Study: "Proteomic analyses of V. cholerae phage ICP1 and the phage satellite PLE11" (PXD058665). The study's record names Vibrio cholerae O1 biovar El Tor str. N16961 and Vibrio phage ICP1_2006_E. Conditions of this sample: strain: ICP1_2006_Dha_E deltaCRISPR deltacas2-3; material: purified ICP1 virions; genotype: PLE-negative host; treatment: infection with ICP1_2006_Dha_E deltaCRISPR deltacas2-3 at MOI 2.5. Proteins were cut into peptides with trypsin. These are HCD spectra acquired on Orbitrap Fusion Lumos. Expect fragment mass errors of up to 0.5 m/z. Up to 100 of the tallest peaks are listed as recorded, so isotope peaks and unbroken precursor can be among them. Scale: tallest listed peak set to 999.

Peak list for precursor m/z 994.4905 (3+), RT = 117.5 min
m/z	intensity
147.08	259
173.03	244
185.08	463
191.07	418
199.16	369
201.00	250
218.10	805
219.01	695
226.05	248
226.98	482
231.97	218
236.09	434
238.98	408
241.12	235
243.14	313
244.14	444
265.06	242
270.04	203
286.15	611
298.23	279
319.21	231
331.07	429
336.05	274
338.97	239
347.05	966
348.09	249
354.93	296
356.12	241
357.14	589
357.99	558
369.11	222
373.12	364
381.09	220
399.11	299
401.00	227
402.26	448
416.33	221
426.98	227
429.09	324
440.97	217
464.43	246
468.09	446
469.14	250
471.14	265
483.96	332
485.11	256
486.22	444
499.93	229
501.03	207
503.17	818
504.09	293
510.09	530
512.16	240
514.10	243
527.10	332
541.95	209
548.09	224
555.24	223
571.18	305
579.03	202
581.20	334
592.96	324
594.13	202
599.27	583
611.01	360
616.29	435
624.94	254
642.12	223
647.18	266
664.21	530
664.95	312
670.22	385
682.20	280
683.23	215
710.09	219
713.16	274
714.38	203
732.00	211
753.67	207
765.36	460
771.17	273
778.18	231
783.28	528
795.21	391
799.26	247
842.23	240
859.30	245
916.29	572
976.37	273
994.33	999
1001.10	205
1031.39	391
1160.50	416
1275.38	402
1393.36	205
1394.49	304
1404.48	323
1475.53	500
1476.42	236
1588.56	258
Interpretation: DCQYTALLEDKILAEDEDGNEITALAK
ID confidence: very strong, 99%
PTMs: none; Molecular formula: C127H205N31O49S; Monoisotopic mass: 2980.4223 Da; Error: +9.2 ppm; Share of listed intensity explained: 31%; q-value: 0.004; Residues whose order the peaks leave open: D1-Q3, T5-A6, L7-I12, N20-E21
Peak identities: 147.08 [y1], 191.07 [a2], 201.00 [b2-H2O or y2-NH3], 218.10 [y2], 331.07 [y3], 347.05 [b3], 402.26 [y4], 503.17 [y5], 504.09 [y5 13C], 510.09 [b4], 611.01 [b5 or y17^3+], 616.29 [y6], 682.20 [b6], 753.67 [b13^2+], 778.18 [b7-NH3], 795.21 [b7 or y15^2+], 859.30 [y8], 916.29 [y9], 976.37 [b17^2+], 1031.39 [y10], 1160.50 [y11], 1275.38 [y12], 1404.48 [y13], 1475.53 [y14], 1476.42 [y14 13C], 1588.56 [y15]